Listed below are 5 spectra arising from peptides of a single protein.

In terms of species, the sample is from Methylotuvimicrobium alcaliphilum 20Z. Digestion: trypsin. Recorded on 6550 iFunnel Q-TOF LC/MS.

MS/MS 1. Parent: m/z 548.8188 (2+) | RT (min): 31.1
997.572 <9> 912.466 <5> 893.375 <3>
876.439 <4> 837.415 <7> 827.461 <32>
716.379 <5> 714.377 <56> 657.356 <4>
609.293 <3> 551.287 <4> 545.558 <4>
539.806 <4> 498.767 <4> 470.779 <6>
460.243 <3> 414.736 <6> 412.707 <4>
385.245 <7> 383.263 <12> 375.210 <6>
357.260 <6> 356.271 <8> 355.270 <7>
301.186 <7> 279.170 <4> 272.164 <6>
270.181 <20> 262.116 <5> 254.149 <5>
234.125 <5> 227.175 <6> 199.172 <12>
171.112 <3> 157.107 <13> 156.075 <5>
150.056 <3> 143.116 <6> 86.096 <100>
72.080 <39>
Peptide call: VGILGDLQGPK, secure, 99%
Identified fragments: 72.080 [V immonium], 86.096 [L/I immonium], 171.112 [int(GI)], 227.175 [int(IL)], 270.181 [b3], 301.186 [y3], 355.270 [a4], 383.263 [b4], 470.779 [y9^2], 657.356 [y6], 714.377 [y7], 827.461 [y8], 997.572 [y10]

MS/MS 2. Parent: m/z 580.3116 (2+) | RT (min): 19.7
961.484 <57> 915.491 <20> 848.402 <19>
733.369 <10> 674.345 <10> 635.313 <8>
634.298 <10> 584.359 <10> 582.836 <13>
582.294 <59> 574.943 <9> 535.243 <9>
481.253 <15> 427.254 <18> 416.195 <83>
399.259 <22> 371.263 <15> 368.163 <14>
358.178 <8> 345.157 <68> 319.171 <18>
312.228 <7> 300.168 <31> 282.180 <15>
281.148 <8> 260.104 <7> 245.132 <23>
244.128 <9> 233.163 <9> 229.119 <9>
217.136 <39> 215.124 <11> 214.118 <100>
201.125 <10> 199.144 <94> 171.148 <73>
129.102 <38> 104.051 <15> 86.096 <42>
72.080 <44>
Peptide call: VVLDVVDTDGK, secure, 99%
Identified fragments: 72.080 [V immonium], 86.096 [L/I immonium], 129.102 [y1-18], 171.148 [a2], 199.144 [b2], 201.125 [int(LD-28)], 229.119 [int(LD)], 312.228 [b3], 358.178 [y7-18^2], 399.259 [a4], 416.195 [y8-17^2], 427.254 [b4], 481.253 [y9^2], 535.243 [y5], 634.298 [y6], 733.369 [y7], 848.402 [y8], 961.484 [y9]

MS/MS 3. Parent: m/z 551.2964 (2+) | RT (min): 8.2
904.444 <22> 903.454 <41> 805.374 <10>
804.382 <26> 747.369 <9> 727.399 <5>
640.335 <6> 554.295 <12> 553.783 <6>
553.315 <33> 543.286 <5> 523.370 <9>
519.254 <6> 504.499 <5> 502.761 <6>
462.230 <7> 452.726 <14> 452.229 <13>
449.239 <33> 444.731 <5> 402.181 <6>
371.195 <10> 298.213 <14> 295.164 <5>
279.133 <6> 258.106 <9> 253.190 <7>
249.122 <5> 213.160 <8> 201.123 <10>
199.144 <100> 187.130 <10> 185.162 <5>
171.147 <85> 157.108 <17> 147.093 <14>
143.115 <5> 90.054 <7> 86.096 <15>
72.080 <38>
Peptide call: VVVGGDLSNNK, secure, 99%
Identified fragments: 72.080 [V immonium], 86.096 [L/I immonium], 171.147 [a2], 199.144 [b2], 201.123 [int(LS)], 298.213 [b3], 452.229 [y9^2], 452.726 [y9^2+i], 462.230 [y4], 727.399 [b8], 747.369 [y7], 804.382 [y8], 903.454 [y9]

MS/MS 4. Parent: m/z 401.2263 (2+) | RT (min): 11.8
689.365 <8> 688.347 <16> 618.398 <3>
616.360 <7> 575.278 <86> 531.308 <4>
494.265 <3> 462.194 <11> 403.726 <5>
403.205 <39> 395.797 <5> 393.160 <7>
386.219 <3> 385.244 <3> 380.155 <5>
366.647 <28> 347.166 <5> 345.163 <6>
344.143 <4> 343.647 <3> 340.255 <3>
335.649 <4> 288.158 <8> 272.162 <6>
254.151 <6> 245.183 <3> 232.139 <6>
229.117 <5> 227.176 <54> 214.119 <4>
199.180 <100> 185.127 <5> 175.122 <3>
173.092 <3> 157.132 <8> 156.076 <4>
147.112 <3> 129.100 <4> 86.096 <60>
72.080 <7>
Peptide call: LLLDDGR, secure, 98%
Identified fragments: 86.096 [L/I immonium], 175.122 [y1], 199.180 [a2], 227.176 [b2], 229.117 [int(LD)], 232.139 [y2], 340.255 [b3], 344.143 [int(LDD)], 347.166 [y3], 462.194 [y4], 575.278 [y5]

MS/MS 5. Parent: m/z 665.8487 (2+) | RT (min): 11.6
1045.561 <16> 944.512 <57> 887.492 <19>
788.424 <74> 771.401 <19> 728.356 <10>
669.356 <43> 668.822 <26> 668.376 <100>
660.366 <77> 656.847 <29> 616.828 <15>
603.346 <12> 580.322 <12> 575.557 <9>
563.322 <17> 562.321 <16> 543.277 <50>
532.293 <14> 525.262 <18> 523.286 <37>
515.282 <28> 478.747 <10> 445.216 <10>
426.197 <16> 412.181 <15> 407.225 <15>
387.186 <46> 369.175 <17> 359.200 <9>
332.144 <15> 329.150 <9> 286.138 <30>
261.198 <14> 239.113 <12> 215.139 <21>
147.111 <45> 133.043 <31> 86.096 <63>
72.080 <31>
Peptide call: GDLTGVQGGTNALK, secure, 99%
Identified fragments: 72.080 [V immonium], 86.096 [L/I immonium], 147.111 [y1], 215.139 [int(LT)], 286.138 [b3], 369.175 [b4-18], 387.186 [b4], 426.197 [b5-18], 515.282 [a6], 523.286 [y11^2], 525.262 [b6-18], 543.277 [b6], 603.346 [y6], 656.847 [parent-18^2], 660.366 [y7], 728.356 [b8], 771.401 [y8-17], 788.424 [y8], 887.492 [y9], 944.512 [y10], 1045.561 [y11]

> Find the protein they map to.
Pyruvate kinase (pykA, G4T2L7).

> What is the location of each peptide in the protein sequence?
VGILGDLQGPK (62-72), LLLDDGR (124-130), VVLDVVDTDGK (131-141), VVVGGDLSNNK (147-157), GDLTGVQGGTNALK (458-471).

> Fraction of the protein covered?
54/481 residues (11%).